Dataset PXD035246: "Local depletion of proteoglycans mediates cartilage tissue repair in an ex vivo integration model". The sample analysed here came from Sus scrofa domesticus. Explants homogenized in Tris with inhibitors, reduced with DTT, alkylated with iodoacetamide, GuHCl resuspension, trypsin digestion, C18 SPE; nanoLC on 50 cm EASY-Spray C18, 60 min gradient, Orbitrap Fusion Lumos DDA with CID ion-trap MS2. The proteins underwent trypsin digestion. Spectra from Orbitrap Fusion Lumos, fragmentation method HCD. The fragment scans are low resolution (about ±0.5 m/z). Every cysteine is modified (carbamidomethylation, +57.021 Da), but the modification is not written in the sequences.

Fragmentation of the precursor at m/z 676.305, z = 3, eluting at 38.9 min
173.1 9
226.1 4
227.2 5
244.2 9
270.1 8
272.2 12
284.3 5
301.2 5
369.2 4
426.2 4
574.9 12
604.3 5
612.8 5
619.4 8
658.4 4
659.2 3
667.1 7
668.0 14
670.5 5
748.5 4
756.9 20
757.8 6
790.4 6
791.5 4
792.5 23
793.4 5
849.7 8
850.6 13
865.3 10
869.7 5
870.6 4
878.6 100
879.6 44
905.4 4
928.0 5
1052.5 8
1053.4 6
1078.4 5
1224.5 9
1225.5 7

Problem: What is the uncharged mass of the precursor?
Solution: Taking the proton mass 1.00728 off the m/z and then multiplying by 3 gives 2025.893 Da.

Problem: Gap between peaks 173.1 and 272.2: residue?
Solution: Observed 99.1, residue mass 99.1, matched to valine (V).

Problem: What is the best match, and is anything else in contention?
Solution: DGVGDACQGDFDADK(+8)VVDK(+8) [99%]

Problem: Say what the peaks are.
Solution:
mz,ion
173.1,b2
244.2,a3
270.1,y2
272.2,b3
301.2,a4
369.2,y3
426.2,b5-H2O
604.3,y5
612.8,y11++
619.4,b12++
668.0,y12-H2O++
670.5,parent-H2O+++
756.9,y13++
790.4,y7
791.5,y7 isotope
792.5,y14++
849.7,y15++
878.6,y16++
905.4,y8
1052.5,y9
1053.4,y9 isotope
1224.5,y11
1225.5,y11 isotope

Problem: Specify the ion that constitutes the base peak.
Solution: m/z 878.6 is assigned as y16++, that is, the last 16 residues (GDACQGDFDADKVVDK), charge 2+.